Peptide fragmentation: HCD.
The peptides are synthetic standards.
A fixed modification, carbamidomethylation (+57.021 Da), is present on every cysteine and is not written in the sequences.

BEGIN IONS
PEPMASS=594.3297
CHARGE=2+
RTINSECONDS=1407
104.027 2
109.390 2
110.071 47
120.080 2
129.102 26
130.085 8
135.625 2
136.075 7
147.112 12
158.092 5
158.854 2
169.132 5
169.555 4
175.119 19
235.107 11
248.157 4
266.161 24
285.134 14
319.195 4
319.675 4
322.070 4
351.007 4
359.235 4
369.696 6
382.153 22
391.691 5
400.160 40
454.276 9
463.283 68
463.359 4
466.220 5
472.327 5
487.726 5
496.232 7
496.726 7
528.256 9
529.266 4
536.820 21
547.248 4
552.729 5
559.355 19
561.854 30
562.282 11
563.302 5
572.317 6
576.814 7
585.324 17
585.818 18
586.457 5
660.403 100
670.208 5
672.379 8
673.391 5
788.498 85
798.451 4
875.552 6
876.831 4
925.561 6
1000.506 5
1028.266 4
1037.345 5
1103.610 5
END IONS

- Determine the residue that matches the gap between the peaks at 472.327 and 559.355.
  A residue mass of 87.032, that of serine (S), matches the observed gap of 87.028.

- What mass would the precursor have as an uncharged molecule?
  With 1.00728 as the proton mass, (m/z − 1.00728) × 2 = 1186.645 Da.

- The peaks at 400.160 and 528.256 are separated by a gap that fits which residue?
  A gap of 128.096 fits lysine (K), residue mass 128.095.

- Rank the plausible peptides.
  - DFHKTSILAR | 99%

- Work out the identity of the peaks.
  110.071 Imm-H
120.080 Imm-F
158.092 y1-NH3
175.119 y1
235.107 a2
266.161 internal HK
285.134 internal FH
359.235 y3
382.153 b3-H2O
400.160 b3
454.276 y8-H2O 2+
463.283 y8 2+
472.327 y4
528.256 b4
536.820 y9 2+
559.355 y5
585.324 p-H2O 2+
585.818 p-NH3 2+
660.403 y6
788.498 y7
925.561 y8

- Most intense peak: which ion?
  That's y6 at m/z 660.403, in other words the last 6 residues (TSILAR), charge 1+.

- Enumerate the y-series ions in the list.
  y1, y3, y4, y5, y6, y7, y8 and y9.

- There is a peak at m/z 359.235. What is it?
  Peak m/z 359.235 -> y3: the last 3 residues (LAR), charge 1+.

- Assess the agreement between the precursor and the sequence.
  Error in ppm: -0.8 (calculated m/z 594.3302).